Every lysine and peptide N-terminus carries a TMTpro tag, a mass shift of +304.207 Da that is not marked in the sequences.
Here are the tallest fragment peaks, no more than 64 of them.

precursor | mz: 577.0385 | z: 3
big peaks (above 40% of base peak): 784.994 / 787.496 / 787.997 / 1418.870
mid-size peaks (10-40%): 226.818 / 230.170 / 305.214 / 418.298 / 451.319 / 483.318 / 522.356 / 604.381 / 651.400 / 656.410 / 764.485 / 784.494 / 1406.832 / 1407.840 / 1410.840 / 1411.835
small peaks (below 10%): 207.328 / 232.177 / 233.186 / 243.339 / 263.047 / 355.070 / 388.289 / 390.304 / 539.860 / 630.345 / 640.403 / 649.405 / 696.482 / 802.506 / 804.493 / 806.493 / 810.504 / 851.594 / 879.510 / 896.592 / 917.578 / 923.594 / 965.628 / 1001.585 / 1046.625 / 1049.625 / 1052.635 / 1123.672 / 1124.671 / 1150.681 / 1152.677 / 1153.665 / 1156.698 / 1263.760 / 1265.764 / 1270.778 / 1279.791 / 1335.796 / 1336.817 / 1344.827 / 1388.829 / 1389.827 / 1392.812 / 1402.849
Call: IKDIEAK
ID confidence: 0.65
Other possibilities: LKDLEAK - 0.35
Leucine and isoleucine cannot be told apart here.
Observed mass: 1728.094 Da
Assigned peaks for the leading candidate: 305.214: intact tag, 390.304: a1, 418.298: b1, 451.319: y1, 483.318: b3++, 522.356: y2, 539.860: b4++, 604.381: b5++, 651.400: y3, 656.410: y6++, 764.485: y4, 879.510: y5, 965.628: b3

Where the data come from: The digesting enzyme was trypsin. Instrument for these spectra: Orbitrap Fusion Lumos.